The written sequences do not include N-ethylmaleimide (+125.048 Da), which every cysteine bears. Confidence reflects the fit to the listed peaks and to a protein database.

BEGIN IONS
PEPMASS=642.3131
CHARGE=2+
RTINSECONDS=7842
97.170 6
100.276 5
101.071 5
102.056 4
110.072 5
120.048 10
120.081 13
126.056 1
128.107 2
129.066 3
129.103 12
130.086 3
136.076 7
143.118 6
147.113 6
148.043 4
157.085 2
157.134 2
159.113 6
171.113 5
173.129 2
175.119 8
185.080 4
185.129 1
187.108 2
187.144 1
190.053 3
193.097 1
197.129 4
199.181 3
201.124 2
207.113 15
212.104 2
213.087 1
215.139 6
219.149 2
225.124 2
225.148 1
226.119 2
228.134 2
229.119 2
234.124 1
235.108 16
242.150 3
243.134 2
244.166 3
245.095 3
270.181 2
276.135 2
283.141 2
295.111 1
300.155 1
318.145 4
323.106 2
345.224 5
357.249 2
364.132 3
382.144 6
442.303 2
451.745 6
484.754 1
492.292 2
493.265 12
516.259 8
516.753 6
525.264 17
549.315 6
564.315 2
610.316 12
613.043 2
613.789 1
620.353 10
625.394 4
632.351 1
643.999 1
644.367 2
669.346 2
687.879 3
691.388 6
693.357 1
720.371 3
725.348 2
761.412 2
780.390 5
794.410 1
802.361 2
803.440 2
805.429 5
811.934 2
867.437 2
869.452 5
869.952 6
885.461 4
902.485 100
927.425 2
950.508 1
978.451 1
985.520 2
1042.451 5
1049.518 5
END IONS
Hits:
1) SFM(ox)PNAAGFGLR, probability 0.99
Chemical formula: C57H86N16O16S
Monoisotopic mass: 1282.6128 Da
Error: -0.9 ppm
Intensity explained: 59%
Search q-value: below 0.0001
Protein match: HECT-type E3 ubiquitin transferase (HUWE1, X2JF73)
Position in protein: 4643-4654
Species: Drosophila melanogaster
Order taken from the database: S1-F2, G10-L11
Labelled peaks:
y9: 902.485
y10++: 525.264
b2: 235.108
a2: 207.113
imm. F: 120.081
precursor-CH4SO++: 610.316
y10-CH4SO++: 493.265
y6: 620.353
y1: 175.119
y9++: 451.745
b3: 382.144
y5: 549.315
internal GL-CO: 143.118
y10-NH3++: 516.753
y7: 691.388
internal AG-CO: 101.071
y3: 345.224
y10: 1049.518
y8: 805.429
internal GL: 171.113
b3-CH4SO: 318.145
y9-NH3: 885.461
internal M(ox)P: 245.095
b3-H2O: 364.132
internal AG: 129.066
y10-CH4SO: 985.520
y4: 492.292
internal PN: 212.104
internal PNA: 283.141
internal AGF: 276.135
internal FM(ox): 295.111

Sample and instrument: Origin (species): Drosophila melanogaster. Conditions of this sample: strain: S2R+; material: cells; genotype: control knockdown (lacZ dsRNA). The digestion used trypsin. Acquisition: HCD on Q Exactive Plus.